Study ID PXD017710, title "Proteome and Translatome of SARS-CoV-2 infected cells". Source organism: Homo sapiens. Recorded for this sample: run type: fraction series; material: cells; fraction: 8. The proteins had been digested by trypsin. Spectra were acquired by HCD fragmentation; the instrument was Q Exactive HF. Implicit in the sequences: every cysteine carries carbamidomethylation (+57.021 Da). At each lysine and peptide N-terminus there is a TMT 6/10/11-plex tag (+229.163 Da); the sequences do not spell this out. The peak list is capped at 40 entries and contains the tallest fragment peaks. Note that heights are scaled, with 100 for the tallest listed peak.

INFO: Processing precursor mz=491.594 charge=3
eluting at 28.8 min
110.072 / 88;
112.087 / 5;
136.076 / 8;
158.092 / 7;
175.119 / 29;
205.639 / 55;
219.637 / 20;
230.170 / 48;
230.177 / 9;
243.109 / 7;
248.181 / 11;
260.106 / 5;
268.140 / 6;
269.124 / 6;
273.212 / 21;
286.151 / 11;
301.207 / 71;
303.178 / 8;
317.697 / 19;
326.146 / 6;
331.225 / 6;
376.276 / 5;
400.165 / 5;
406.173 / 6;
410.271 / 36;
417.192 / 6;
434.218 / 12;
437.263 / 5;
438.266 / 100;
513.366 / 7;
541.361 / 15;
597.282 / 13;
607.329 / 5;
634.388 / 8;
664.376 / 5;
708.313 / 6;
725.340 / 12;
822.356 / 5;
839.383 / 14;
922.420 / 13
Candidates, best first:
  AHLT[-18.0106]NQYMQR: 90%
Formula: C61[13C]4H102N19[15N]O17S; Theoretical neutral mass: 1471.7557 Da; Backbone bonds with an ion: 9 of 9; Measured neutral mass: 1471.760 Da; Order not fixed by the main ion series: none
Fragment matches:
ion	m/z
y1	175.119
y2	303.178
y3	434.218
y4	597.282
y5	725.340
y6	839.383
y7	922.420
b1	301.207
b2	438.266
b2 2+	219.637
b4	634.388
b4 2+	317.697
y1-NH3	158.092
y2-NH3	286.151
y3-NH3	417.192
y5-NH3	708.313
y6-NH3	822.356
a1	273.212
a2	410.271
int NQ	243.109
int MQ	260.106
int T[-18.0106]NQ	326.146
int NQY	406.173
Imm-H	110.072
Imm-R-NH3	112.087
Imm-Y	136.076
tag ion	230.170